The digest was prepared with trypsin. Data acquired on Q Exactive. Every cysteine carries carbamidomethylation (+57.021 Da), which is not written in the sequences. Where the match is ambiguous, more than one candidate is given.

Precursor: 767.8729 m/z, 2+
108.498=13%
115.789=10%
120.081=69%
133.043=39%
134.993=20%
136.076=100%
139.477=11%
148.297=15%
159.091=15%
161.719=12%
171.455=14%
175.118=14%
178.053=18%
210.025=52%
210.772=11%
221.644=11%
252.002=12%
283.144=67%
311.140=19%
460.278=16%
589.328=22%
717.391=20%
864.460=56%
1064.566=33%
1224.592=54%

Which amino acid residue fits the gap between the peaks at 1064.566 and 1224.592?
The distance between the peaks is 160.026, which fits the residue mass of cysteine (C) with carbamidomethylation, 160.031.

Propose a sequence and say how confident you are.
YFCSLFQELATR - almost certain, 99%

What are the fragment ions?
y1 = 175.118, y5 = 589.328, y6 = 717.391, y7 = 864.460, y9 = 1064.566, y10 = 1224.592, b2 = 311.140, a2 = 283.144, imm(F) = 120.081, imm(C(cam)) = 133.043, imm(Y) = 136.076

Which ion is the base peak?
Ion: imm(Y). m/z: 136.076. Corresponds to the immonium ion of tyrosine.

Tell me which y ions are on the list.
y1, y5, y6, y7, y9 and y10.